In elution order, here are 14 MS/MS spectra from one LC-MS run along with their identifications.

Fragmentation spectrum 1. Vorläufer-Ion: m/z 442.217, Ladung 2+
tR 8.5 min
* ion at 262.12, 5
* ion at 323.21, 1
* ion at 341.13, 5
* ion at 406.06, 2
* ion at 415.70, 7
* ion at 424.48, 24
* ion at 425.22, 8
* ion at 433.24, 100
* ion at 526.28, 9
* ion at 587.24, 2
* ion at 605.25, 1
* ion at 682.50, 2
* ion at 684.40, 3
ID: QAGTTYSR
Posterior probability: 0.99
Runners-up: -
Elemental formula: C36H58N12O14
What each peak is: y2 (262.12), y3 (425.22), y4 (526.28), y6 (684.40), b4-NH3 (341.13), b6-NH3 (605.25), prec-H2O++ (433.24)

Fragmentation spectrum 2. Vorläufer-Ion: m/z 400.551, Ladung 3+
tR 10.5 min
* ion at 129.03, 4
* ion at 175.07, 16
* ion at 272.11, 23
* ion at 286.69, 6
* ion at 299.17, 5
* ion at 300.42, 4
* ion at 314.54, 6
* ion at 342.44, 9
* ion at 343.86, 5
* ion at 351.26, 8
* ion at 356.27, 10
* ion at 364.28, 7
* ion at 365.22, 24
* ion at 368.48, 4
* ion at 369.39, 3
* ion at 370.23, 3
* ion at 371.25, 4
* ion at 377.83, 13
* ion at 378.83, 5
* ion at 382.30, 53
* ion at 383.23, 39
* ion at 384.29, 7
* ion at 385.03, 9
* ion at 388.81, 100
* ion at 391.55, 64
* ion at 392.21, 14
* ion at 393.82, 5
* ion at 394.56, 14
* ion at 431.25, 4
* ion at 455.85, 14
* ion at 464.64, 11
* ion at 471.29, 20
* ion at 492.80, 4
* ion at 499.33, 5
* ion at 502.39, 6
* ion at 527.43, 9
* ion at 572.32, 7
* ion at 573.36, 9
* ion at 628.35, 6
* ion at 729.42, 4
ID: KLEQETAQPR
Posterior probability: 0.99
Runners-up: -
Elemental formula: C50H86N16O18
What each peak is: y1 (175.07), y2 (272.11), y4 (471.29), y5 (572.32), y5++ (286.69), y6++ (351.26), b3 (371.25), b4 (499.33), b5 (628.35), b6 (729.42), b6++ (365.22), b8++ (464.64), y3-H2O (382.30), y9-H2O++ (527.43), b6-H2O++ (356.27), b8-H2O++ (455.85), prec-H2O+++ (394.56)

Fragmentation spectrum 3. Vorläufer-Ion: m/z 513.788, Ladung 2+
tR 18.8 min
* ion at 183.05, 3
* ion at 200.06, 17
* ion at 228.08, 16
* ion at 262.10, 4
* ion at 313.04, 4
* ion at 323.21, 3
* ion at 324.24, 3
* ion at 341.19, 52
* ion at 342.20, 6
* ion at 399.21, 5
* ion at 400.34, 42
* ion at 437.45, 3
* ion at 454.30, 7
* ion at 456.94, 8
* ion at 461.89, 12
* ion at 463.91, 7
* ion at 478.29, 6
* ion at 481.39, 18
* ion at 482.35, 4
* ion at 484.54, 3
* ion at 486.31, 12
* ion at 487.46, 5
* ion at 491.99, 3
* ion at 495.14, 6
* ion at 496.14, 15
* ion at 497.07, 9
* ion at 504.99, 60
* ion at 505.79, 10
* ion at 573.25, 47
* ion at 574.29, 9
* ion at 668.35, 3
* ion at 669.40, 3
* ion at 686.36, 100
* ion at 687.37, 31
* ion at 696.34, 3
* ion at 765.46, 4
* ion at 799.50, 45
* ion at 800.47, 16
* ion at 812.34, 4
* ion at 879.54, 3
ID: NLILSSHSR
Posterior probability: 0.99
Runners-up: -
Elemental formula: C43H75N15O14
What each peak is: y2 (262.10), y3 (399.21), y4 (486.31), y5 (573.25), y6 (686.36), y7 (799.50), y7++ (400.34), y8++ (456.94), b2 (228.08), b3 (341.19), b4 (454.30), b7 (765.46), y6-H2O (668.35), b3-H2O (323.21), b3-NH3 (324.24), a2 (200.06), prec-H2O++ (504.99), y4 iso1 (487.46), y5 iso1 (574.29), y6 iso1 (687.37), y7 iso1 (800.47)

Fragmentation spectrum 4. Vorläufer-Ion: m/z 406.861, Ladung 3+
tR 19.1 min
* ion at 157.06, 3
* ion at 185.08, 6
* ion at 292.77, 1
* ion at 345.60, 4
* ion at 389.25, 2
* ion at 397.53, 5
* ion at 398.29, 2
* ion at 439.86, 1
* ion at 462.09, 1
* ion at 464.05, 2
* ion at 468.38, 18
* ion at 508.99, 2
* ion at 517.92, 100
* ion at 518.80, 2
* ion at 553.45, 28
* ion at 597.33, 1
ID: IAVGC[Propionamide]DHGGYR
Posterior probability: 0.90
Runners-up: -
Elemental formula: C51H79N17O16S
What each peak is: y8++ (468.38), y9++ (517.92), y9+++ (345.60), y10++ (553.45), b2 (185.08)

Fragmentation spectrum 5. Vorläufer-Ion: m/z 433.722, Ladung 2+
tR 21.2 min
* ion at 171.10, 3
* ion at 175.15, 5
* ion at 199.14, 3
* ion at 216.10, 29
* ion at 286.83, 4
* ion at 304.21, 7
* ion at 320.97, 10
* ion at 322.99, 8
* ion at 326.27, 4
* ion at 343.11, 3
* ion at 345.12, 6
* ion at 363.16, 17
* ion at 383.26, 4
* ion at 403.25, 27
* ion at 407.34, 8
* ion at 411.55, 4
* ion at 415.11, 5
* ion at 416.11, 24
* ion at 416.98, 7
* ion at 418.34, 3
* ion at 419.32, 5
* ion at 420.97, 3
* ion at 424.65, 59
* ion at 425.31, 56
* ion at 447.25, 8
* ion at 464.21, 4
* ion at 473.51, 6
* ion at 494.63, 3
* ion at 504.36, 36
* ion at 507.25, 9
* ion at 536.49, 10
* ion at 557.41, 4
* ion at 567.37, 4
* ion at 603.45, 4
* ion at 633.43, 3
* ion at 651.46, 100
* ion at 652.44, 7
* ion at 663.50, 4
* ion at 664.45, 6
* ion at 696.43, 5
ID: TNFTVER
Posterior probability: 0.99
Runners-up: -
Elemental formula: C37H59N11O13
What each peak is: y1 (175.15), y2 (304.21), y3 (403.25), y4 (504.36), y5 (651.46), y5++ (326.27), y6++ (383.26), b2 (216.10), b3 (363.16), b4 (464.21), y5-H2O (633.43), b2-NH3 (199.14), b3-H2O (345.12), b4-NH3 (447.25), prec-H2O++ (424.65), y5 iso1 (652.44)

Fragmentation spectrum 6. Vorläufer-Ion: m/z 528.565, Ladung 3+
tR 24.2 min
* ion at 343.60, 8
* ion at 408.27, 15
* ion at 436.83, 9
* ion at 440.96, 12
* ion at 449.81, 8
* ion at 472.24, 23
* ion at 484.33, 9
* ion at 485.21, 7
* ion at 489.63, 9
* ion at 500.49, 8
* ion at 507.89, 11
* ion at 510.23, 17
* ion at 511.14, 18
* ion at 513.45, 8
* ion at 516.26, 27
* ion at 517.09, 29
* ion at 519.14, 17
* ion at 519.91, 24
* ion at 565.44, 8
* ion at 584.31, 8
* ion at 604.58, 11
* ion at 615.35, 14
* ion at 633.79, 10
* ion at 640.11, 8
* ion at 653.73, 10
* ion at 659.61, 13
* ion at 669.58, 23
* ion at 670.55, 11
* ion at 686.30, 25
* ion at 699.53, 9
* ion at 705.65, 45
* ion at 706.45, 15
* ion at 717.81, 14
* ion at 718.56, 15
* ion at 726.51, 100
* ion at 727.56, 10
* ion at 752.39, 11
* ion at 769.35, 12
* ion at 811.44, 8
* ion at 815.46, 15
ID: [Gln->pyro-Glu]-QRFEAAEGQEHANN
Posterior probability: 0.99
Runners-up: -
Elemental formula: C65H94N22O25
What each peak is: y5 (584.31), y7 (769.35), y8++ (449.81), b5 (615.35), b6 (686.30), b7 (815.46), b7++ (408.27), b8++ (436.83), b10++ (565.44), b11++ (633.79), b12++ (669.58), b13++ (726.51)

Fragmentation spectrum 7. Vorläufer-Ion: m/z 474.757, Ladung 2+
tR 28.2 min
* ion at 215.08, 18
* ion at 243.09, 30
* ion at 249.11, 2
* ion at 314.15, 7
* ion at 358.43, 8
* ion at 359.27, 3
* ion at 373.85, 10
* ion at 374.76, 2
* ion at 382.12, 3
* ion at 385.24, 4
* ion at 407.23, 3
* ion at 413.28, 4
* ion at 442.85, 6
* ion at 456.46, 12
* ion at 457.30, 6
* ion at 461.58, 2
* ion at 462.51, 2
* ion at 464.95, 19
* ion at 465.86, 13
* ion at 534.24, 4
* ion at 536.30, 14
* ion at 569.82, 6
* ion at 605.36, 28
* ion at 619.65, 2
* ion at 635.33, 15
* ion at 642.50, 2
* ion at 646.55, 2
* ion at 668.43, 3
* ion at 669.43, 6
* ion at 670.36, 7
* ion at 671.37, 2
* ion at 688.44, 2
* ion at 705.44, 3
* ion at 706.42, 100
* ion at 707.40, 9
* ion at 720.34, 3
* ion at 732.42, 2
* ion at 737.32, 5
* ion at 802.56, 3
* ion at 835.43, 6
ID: LEAVELM[Oxidation]K
Posterior probability: 0.99
Runners-up: -
Elemental formula: C41H73N9O14S
What each peak is: y3 (407.23), y4 (536.30), y5 (635.33), y6 (706.42), y7 (835.43), b2 (243.09), b3 (314.15), b4 (413.28), b7 (802.56), y6-H2O (688.44), a2 (215.08), a4 (385.24), y6 iso1 (707.40)

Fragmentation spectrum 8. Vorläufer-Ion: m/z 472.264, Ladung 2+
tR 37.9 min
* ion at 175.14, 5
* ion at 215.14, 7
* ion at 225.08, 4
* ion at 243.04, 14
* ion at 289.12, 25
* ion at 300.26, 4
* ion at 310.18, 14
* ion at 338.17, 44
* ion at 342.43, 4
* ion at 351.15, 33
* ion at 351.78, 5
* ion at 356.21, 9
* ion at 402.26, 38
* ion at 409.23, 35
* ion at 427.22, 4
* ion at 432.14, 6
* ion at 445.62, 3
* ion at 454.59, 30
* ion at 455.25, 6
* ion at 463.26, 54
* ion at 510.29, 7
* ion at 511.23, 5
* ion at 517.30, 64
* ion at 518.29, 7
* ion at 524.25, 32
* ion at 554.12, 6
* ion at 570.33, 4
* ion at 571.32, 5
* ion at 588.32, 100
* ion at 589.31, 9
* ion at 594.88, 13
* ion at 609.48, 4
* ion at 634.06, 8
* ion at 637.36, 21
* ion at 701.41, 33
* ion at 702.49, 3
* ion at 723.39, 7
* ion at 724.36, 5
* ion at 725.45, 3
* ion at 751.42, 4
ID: ELIADLNR
Posterior probability: 0.99
Runners-up: -
Elemental formula: C40H70N12O14
What each peak is: y1 (175.14), y2 (289.12), y3 (402.26), y4 (517.30), y5 (588.32), y6 (701.41), y6++ (351.15), b2 (243.04), b3 (356.21), b4 (427.22), y5-H2O (570.33), y5-NH3 (571.32), b2-H2O (225.08), b3-H2O (338.17), b4-H2O (409.23), b5-H2O (524.25), b6-H2O (637.36), b7-H2O (751.42), a2 (215.14), prec-H2O++ (463.26), y4 iso1 (518.29), y5 iso1 (589.31), y6 iso1 (702.49)

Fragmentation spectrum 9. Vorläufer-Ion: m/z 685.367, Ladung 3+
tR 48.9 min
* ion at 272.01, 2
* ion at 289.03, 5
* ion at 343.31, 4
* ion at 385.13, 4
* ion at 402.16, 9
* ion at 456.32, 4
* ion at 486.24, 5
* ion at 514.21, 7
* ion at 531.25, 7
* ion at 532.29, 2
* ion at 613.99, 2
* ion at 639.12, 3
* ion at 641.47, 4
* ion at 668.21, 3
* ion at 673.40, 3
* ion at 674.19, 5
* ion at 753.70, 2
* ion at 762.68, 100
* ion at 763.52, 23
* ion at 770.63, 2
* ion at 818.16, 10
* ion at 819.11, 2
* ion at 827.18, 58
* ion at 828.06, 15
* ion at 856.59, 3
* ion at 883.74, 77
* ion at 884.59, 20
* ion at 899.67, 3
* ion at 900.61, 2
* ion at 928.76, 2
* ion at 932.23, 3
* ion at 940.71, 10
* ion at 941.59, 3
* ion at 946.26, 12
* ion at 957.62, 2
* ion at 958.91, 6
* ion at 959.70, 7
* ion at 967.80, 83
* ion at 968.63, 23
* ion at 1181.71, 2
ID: C[Propionamide]NLEPTVEVVEEGKIPVK
Posterior probability: 0.99
Runners-up: -
Elemental formula: C90H152N22O30S
What each peak is: y3 (343.31), y4 (456.32), y6 (641.47), y14++ (762.68), y15++ (827.18), y16++ (883.74), y17++ (940.71), b2 (289.03), b3 (402.16), b4 (531.25), b15++ (856.59), y15-H2O++ (818.16), b2-NH3 (272.01), b3-NH3 (385.13), b4-NH3 (514.21), b17-NH3++ (946.26), b4 iso1 (532.29)

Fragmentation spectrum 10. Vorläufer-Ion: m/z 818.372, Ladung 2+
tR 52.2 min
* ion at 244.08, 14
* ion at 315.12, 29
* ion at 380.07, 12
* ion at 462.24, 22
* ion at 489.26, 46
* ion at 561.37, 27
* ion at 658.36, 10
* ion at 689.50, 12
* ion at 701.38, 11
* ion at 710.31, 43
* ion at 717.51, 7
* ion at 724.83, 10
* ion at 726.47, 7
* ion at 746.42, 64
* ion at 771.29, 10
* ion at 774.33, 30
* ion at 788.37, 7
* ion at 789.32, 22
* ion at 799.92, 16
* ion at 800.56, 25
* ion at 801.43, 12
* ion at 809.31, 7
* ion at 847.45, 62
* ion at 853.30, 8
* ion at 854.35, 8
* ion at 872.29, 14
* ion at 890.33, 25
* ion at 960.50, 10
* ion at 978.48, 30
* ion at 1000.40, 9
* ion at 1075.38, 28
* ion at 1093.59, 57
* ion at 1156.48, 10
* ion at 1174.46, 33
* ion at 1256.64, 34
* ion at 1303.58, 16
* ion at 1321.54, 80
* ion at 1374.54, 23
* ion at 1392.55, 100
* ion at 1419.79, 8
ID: SEYYDMTGQVFAPK
Posterior probability: 0.99
Runners-up: -
Elemental formula: C74H106N16O24S
What each peak is: y2 (244.08), y3 (315.12), y4 (462.24), y5 (561.37), y6 (689.50), y7 (746.42), y8 (847.45), y9 (978.48), y10 (1093.59), y11 (1256.64), y12 (1419.79), y12++ (710.31), b3 (380.07), b5 (658.36), b6 (789.32), b7 (890.33), b9 (1075.38), b10 (1174.46), b11 (1321.54), b12 (1392.55), y9-H2O (960.50), y12-H2O++ (701.38), b6-H2O (771.29), b7-H2O (872.29), b10-H2O (1156.48), b11-H2O (1303.58), b12-H2O (1374.54), prec-H2O++ (809.31)

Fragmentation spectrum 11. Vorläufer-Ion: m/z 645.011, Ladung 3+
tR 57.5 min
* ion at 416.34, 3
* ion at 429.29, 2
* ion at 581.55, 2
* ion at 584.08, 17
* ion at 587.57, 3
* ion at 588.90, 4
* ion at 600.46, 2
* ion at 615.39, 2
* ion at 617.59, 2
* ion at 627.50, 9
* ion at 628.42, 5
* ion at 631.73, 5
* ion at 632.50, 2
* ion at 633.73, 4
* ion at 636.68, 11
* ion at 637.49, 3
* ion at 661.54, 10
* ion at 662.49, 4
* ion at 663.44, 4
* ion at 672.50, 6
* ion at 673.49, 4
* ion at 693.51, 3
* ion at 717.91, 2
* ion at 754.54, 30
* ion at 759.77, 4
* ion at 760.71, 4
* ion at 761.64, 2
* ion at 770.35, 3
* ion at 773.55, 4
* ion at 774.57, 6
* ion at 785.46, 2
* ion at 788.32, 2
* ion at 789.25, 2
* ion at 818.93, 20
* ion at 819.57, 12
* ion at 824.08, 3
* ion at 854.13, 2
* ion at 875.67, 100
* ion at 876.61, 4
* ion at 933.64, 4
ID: YNVTAIVDGGGLTGQAGALR
Posterior probability: 0.90
Runners-up: -
Elemental formula: C83H137N25O28
What each peak is: y4 (416.34), y6 (615.39), y7 (672.50), y8 (773.55), y14++ (636.68), b9 (933.64), y14-H2O++ (627.50), y18-H2O++ (819.57)

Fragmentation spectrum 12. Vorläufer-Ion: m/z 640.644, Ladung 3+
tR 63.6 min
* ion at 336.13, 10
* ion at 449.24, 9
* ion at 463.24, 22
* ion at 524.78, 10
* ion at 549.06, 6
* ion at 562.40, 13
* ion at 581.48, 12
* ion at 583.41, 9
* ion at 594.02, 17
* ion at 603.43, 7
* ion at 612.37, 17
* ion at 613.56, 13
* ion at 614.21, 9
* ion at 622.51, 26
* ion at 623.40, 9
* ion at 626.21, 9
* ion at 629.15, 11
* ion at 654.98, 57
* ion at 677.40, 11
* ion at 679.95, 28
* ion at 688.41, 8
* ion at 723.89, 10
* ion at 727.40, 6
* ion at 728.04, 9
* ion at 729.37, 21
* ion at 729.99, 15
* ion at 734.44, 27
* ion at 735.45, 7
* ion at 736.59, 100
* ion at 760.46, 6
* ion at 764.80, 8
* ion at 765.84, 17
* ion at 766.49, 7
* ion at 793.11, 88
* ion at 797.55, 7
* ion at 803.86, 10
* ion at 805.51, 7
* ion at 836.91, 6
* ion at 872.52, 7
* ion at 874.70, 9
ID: DGYLYFLDKAGDVAC[Propionamide]AK
Posterior probability: 0.99
Runners-up: -
Elemental formula: C87H130N20O27S
What each peak is: y4 (463.24), y5 (562.40), y6 (677.40), y7 (734.44), y8 (805.51), y10++ (524.78), y11++ (581.48), y12++ (654.98), y13++ (736.59), y14++ (793.11), y15++ (874.70), b3 (336.13), b4 (449.24), b5 (612.37), b7 (872.52), b10++ (594.02), b11++ (622.51), b12++ (679.95), b13++ (729.37), b14++ (764.80), y13-H2O++ (727.40), y7 iso1 (735.45)

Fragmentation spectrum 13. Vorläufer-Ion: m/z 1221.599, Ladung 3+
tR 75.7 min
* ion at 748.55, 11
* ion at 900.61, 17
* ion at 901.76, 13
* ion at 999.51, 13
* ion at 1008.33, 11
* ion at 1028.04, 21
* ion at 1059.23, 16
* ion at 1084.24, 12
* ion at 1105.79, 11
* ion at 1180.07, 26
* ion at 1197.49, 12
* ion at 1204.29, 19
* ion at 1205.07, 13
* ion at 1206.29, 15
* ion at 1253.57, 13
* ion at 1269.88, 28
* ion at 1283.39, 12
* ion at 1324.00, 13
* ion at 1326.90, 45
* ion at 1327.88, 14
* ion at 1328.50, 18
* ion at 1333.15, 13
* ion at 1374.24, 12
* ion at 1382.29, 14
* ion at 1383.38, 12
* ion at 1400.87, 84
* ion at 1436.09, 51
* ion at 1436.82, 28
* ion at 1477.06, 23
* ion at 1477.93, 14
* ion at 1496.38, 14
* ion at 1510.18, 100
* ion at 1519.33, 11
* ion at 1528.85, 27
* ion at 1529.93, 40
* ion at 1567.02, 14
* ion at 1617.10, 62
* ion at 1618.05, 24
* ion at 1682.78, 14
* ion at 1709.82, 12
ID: AAGTMTLFAFDAGQNLSEHTAPFDAVVQVLEGQAR
Posterior probability: 0.90
Runners-up: -
Elemental formula: C161H248N44O52S
What each peak is: y8 (900.61), y9 (999.51), y14 (1528.85), y20++ (1084.24), y25++ (1326.90), y27++ (1436.09), b12 (1197.49), b25++ (1283.39), b27++ (1382.29), b31++ (1617.10), b33++ (1709.82), y16-H2O (1682.78)

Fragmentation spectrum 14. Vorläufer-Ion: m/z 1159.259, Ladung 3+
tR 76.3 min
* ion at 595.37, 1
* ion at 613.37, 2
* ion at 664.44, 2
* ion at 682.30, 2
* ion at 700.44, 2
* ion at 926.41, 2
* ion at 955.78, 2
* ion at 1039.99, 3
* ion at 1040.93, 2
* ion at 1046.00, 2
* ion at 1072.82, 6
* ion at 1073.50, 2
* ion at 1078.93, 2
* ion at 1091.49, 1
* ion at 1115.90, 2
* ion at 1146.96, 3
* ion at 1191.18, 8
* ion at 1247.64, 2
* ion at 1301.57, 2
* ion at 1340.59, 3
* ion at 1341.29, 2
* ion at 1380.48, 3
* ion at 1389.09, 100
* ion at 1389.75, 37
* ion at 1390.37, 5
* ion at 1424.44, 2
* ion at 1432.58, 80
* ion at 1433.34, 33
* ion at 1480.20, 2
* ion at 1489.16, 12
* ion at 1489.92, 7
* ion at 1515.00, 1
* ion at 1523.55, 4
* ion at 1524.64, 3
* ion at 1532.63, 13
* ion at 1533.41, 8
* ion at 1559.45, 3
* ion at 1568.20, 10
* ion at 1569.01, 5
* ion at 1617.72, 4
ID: IEVASLSPWLAQTVADMLTEGFQEKPKETVSA
Posterior probability: 0.90
Runners-up: -
Elemental formula: C155H247N37O51S
What each peak is: y25++ (1389.09), y25+++ (926.41), y26++ (1432.58), y27++ (1489.16), y29++ (1568.20), y30++ (1617.72), b6 (613.37), b7 (700.44), y28++ or y14-H2O (1532.63)

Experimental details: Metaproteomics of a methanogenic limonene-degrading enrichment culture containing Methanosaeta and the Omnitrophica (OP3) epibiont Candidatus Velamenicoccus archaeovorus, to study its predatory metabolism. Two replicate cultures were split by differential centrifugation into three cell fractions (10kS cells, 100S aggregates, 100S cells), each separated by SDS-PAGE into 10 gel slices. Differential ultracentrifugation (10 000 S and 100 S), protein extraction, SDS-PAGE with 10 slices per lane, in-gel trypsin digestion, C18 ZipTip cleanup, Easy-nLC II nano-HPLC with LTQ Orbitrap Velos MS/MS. The sample: run type: fraction series; organism: Methanosaeta and Candidatus Velamenicoccus archaeovorus (enrichment culture); material: cells; medium: methanogenic medium with limonene as carbon source; extract: 10 000 S pellet (10kS cells); fraction: gel slice 10. The enzyme used for digestion was trypsin. Acquired on LTQ Orbitrap Velos with CID. MS2 resolution: low (0.5 m/z tolerance).